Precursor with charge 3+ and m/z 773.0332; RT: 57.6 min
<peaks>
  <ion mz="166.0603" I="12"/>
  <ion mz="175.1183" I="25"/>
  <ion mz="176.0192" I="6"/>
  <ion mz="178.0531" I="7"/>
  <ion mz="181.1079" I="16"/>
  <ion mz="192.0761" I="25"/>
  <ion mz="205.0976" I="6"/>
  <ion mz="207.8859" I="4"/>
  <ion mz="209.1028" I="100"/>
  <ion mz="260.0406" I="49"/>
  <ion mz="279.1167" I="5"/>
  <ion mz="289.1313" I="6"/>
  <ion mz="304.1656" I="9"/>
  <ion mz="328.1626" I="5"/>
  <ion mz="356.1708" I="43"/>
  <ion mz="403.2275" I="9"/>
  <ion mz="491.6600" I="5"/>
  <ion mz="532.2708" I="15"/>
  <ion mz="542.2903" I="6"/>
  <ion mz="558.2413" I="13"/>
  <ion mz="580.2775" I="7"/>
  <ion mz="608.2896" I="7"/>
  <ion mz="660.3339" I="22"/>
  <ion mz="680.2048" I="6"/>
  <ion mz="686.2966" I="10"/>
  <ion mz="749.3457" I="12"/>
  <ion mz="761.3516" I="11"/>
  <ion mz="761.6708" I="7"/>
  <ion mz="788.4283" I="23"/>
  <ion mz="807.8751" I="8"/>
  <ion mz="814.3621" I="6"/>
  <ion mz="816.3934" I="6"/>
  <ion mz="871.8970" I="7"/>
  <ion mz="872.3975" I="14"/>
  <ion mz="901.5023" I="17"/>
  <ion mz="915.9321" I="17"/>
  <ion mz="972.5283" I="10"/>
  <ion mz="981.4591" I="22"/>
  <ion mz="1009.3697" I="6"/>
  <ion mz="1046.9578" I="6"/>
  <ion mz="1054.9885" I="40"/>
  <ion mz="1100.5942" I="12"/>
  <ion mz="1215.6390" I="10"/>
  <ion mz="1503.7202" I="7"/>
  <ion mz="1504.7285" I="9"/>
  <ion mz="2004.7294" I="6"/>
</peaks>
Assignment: AHFMAQQC(cam)QDQALKQELDR, probability 99%
Modified residues: carbamidomethylation on C8
Theoretical neutral mass: 2316.0739 Da
Share of listed intensity explained: 73%
Cleavages seen: 16 of 18
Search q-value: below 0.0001
Source protein: Spore coat protein (BATR1942_14355, A0ABM5M180)
Position in protein: 38-56
Organism: Bacillus atrophaeus
Neutral mass: 2316.078 Da
Order not fixed by the main ion series: C8-Q9, L17-D18
Ion assignments: 175.12 y(1), 181.11 a(2), 209.10 b(2), 279.12 internal-FM, 328.16 internal-AQQ, 356.17 b(3), 403.23 y(3), 532.27 y(4), 542.29 y(9)-NH3^2+, 558.24 b(5), 660.33 y(5), 686.30 b(6), 749.35 y(18)^3+, 788.43 y(6), 807.88 y(13)-NH3^2+, 814.36 b(7), 816.39 y(13)^2+, 871.90 y(14)-NH3^2+, 872.40 y(14)-NH3^2+ isotope, 901.50 y(7), 915.93 y(15)^2+, 972.53 y(8), 981.46 y(16)^2+, 1054.99 y(17)^2+, 1100.59 y(9), 1215.64 y(10), 1503.72 y(12), 1504.73 y(12) isotope

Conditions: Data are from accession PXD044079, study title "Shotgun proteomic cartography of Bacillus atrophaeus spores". Material from Bacillus atrophaeus ATCC 9372 was analysed. The sample: strain: ATCC 9372; material: spores; extract: SDS-PAGE single band, trypsin digest. The protease used was trypsin. Spectra from Q Exactive HF.